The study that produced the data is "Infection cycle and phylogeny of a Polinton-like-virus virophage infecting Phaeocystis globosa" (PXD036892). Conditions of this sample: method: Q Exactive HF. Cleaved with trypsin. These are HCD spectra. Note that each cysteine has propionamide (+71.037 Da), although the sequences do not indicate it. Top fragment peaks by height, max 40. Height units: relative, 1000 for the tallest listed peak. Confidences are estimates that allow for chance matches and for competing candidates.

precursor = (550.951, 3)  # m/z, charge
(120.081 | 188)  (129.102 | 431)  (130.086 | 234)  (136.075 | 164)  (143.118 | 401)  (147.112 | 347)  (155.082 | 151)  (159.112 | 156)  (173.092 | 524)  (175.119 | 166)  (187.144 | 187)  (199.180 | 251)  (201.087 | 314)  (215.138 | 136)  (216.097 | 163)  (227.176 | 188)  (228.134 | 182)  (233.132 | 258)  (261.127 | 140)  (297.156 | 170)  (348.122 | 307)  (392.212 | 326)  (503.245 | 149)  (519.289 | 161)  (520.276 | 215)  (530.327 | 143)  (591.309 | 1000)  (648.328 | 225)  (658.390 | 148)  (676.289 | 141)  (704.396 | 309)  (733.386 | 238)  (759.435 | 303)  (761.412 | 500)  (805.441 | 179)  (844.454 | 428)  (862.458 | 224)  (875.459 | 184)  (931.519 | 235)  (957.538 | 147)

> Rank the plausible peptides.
{"AEM[+15.9949]ITNLGTIAQSGTK": 0.99}

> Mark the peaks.
* 129.102 = y1-H2O
* 130.086 = y1-NH3
* 147.112 = y1
* 173.092 = a2
* 187.144 = internal-IT-CO
* 201.087 = b2
* 215.138 = internal-IT
* 216.097 = internal-TN
* 228.134 = internal-NL
* 233.132 = internal-M[+15.9949]I-CO
* 261.127 = internal-M[+15.9949]I
* 348.122 = b3
* 392.212 = y4
* 503.245 = y5-NH3
* 520.276 = y5
* 591.309 = y6
* 676.289 = b6
* 704.396 = y7
* 805.441 = y8
* 844.454 = y9-H2O
* 862.458 = y9
* 957.538 = y10-H2O

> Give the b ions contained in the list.
b2, b3 and b6.

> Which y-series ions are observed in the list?
y1, y4, y5, y6, y7, y8 and y9.

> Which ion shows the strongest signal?
You are looking at y6 at m/z 591.309, which corresponds to the last 6 residues (AQSGTK), charge 1+.